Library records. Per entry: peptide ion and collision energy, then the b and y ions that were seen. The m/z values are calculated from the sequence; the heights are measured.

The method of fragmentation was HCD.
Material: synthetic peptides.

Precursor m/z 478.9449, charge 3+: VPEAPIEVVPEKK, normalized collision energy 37
> 147.113 71 y1
> 197.128 66 b2
> 251.155 111 y4²⁺
> 275.208 372 y2
> 300.689 7 y5²⁺
> 326.171 57 b3
> 397.208 171 b4
> 404.250 60 y3
> 494.261 106 b5
> 501.303 999 y4
> 519.813 26 y9²⁺
> 555.332 8 y10²⁺
> 600.372 170 y5
> 607.345 126 b6
> 699.440 86 y6
> 736.388 285 b7
> 828.483 96 y7
> 835.456 44 b8
> 941.567 30 y8
> 1038.619 54 y9
> 1109.656 21 y10

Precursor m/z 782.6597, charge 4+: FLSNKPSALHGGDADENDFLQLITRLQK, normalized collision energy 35
> 147.113 369 y1
> 261.160 544 b2
> 275.171 88 y2
> 323.206 30 y5²⁺
> 348.192 146 b3
> 379.748 38 y6²⁺
> 388.255 64 y3
> 462.235 58 b4
> 544.357 143 y4
> 548.301 43 b10²⁺
> 556.861 48 y9²⁺
> 590.330 89 b5
> 623.618 29 b18³⁺
> 630.395 212 y10²⁺
> 645.404 653 y5
> 662.836 134 b13²⁺
> 698.354 119 b14²⁺
> 724.034 33 y19³⁺
> 755.868 338 b15²⁺
> 758.488 837 y6
> 820.389 195 b16²⁺
> 845.452 60 b8
> 866.965 26 y14²⁺
> 871.572 999 y7
> 877.411 93 b17²⁺
> 934.924 683 b18²⁺
> 956.493 30 y26³⁺
> 958.536 132 b9
> 999.631 779 y8
> 1008.458 143 b19²⁺
> 1017.019 67 y18²⁺
> 1085.548 72 y19²⁺
> 1095.595 65 b10
> 1112.715 256 y9
> 1209.637 48 b12
> 1259.783 86 y10
> 1488.853 39 y12

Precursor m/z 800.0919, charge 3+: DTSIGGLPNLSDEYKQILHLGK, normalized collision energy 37
> 147.113 324 y1
> 159.113 70 y3²⁺
> 204.134 388 y2
> 217.082 345 b2
> 304.114 246 b3
> 317.218 744 y3
> 454.277 776 y4
> 567.361 223 y5
> 680.445 182 y6
> 772.428 110 y13²⁺
> 808.504 200 y7
> 829.449 141 y14²⁺
> 877.975 999 y15²⁺
> 936.599 220 y8
> 991.539 150 y18²⁺
> 1099.662 100 y9
> 1343.732 189 y11
> 1430.764 385 y12

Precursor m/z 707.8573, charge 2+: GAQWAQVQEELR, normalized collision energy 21
> 129.066 198 b2
> 175.119 203 y1
> 257.124 708 b3
> 288.203 173 y2
> 417.246 110 y3
> 443.204 442 b4
> 514.241 685 b5
> 546.288 326 y4
> 579.799 300 y9²⁺
> 642.299 301 b6
> 643.828 464 y10²⁺
> 674.347 704 y5
> 679.347 157 y11²⁺
> 741.368 416 b7
> 773.415 647 y6
> 869.426 144 b8
> 901.474 835 y7
> 972.511 999 y8
> 1158.590 578 y9

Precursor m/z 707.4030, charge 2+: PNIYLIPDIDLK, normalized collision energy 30
> 147.113 221 y1
> 212.103 999 b2
> 260.197 268 y2
> 325.187 641 b3
> 488.250 269 b4
> 601.334 260 b5
> 700.388 933 y6
> 714.419 163 b6
> 813.472 337 y7
> 926.556 473 y8
> 1089.619 556 y9
> 1202.703 176 y10

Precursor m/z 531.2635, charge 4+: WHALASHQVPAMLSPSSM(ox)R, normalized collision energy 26
> 175.119 27 y1
> 297.139 716 y5²⁺
> 324.146 122 b2
> 340.655 192 y6²⁺
> 395.183 36 b3
> 397.197 9 y7²⁺
> 409.186 46 y3
> 466.230 74 b8²⁺
> 496.218 187 y4
> 498.236 9 y9²⁺
> 508.267 15 b4
> 510.594 130 b14³⁺
> 515.765 266 b9²⁺
> 564.291 54 b10²⁺
> 593.271 906 y5
> 599.809 999 b11²⁺
> 600.303 581 y17³⁺
> 660.326 13 y12²⁺
> 665.330 920 b12²⁺
> 666.336 238 b6
> 680.303 305 y6
> 721.872 286 b13²⁺
> 765.388 77 b14²⁺
> 793.387 51 y7
> 931.453 17 b8
> 1030.522 203 b9
> 1198.612 32 b11
> 1329.652 14 b12

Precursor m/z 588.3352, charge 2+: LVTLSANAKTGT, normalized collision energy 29
> 120.066 56 y1
> 177.087 44 y2
> 213.160 845 b2
> 278.135 38 y3
> 314.207 503 b3
> 375.193 25 y8²⁺
> 406.230 234 y4
> 427.292 43 b4
> 431.735 45 y9²⁺
> 477.267 164 y5
> 482.259 94 y10²⁺
> 514.324 32 b5
> 531.793 15 y11²⁺
> 591.310 243 y6
> 662.347 326 y7
> 699.404 8 b7
> 749.379 999 y8
> 770.441 29 b8
> 862.463 274 y9
> 898.536 10 b9
> 963.511 770 y10
> 999.583 23 b10
> 1056.605 23 b11
> 1062.579 49 y11

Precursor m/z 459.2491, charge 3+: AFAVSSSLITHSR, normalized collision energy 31
> 175.119 79 y1
> 200.109 20 y3²⁺
> 219.113 999 b2
> 250.632 24 y4²⁺
> 262.151 143 y2
> 290.150 450 b3
> 307.174 37 y5²⁺
> 363.716 106 y6²⁺
> 389.218 25 b4
> 399.210 232 y3
> 407.233 169 y7²⁺
> 450.749 237 y8²⁺
> 476.250 64 b5
> 494.265 639 y9²⁺
> 500.258 990 y4
> 543.799 210 y10²⁺
> 579.317 185 y11²⁺
> 613.342 786 y5
> 652.852 12 y12²⁺
> 726.426 345 y6
> 813.458 467 y7
> 900.490 336 y8
> 987.522 704 y9
> 1086.590 18 y10

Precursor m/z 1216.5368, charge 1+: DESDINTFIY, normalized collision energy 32
> 245.077 490 b2
> 295.165 49 y2
> 332.109 227 b3
> 447.136 999 b4
> 560.220 295 b5
> 674.263 69 b6
> 775.310 259 b7
> 922.379 91 b8

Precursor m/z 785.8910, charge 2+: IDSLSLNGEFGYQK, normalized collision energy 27
> 147.113 115 y1
> 229.118 356 b2
> 275.171 99 y2
> 316.150 498 b3
> 429.234 72 b4
> 438.235 63 y3
> 495.256 263 y4
> 516.266 110 b5
> 642.325 245 y5
> 671.836 71 y12²⁺
> 771.367 73 y6
> 828.389 479 y7
> 942.432 821 y8
> 1055.516 496 y9
> 1142.548 999 y10
> 1255.632 115 y11
> 1342.664 206 y12
> 1457.691 112 y13